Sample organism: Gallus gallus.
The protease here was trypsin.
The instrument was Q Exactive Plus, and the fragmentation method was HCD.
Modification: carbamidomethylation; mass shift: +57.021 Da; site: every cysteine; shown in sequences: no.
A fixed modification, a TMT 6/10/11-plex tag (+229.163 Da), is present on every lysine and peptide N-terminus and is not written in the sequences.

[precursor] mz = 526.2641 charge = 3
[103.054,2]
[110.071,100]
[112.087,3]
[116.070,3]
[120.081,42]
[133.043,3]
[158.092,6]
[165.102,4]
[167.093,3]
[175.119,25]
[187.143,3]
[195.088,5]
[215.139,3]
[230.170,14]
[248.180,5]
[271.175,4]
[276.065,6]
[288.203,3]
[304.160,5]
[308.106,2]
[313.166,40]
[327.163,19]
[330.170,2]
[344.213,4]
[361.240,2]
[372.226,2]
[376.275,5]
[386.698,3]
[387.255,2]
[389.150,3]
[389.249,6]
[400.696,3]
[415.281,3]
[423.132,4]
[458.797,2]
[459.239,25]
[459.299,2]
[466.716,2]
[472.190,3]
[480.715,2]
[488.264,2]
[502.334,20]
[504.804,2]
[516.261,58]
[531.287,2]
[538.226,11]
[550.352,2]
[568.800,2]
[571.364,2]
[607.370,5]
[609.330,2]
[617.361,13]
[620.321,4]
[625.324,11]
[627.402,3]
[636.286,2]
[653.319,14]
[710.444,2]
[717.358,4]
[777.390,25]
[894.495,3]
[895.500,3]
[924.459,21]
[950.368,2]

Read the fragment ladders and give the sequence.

The precursor at m/z 526.2641 with charge 3+ has a neutral mass of 1575.770 Da.

y series, read from the C-terminus, starting from water plus a proton (19.018):
y1 175.119: +156.101 = R
y2 288.203: +113.084 = L/I
y3 389.249: +101.046 = T
y4 502.334: +113.085 = L/I
y5 617.361: +115.027 = D
y6 777.390: +160.029 = C(+57.02)
y7 924.459: +147.069 = F
Delta (MH+ - last y): 652.32 = an open gap

b ions read from the N-terminal end; the starting point is a proton (1.007):
b1 344.213: +343.206 = N with the terminal +229.16
b2 459.239: +115.026 = D
b3 516.261: +57.022 = G
b4 653.319: +137.058 = H

Result: NDGHFCDITIR, 1575.767 Da (calculated). Note that the steps do not separate L from I.

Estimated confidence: secure, 99%
Interpreted peaks: Imm-H = 110.07, b3 = 516.26, Imm-F = 120.08, b2 = 459.24, y1 = 175.12, y6 = 777.39, y7 = 924.46, y4 = 502.33, b4^2 = 327.16, intact tag = 230.17, b4 = 653.32, y5 = 617.36, b7^2 = 538.23, a4 = 625.32, y3 = 389.25, int CD = 276.07, y1-NH3 = 158.09, int GH = 195.09, int FCD = 423.13, y2-NH3 = 271.18, b1 = 344.21, int GH-CO = 167.09, int IT-CO = 187.14, int IT = 215.14, Imm-C(cam) = 133.04, y2 = 288.20, Imm-R-NH3 = 112.09, int CDI = 389.15, b5^2 = 400.70, y3-NH3 = 372.23, int FC = 308.11, a3 = 488.26, b6^2 = 480.72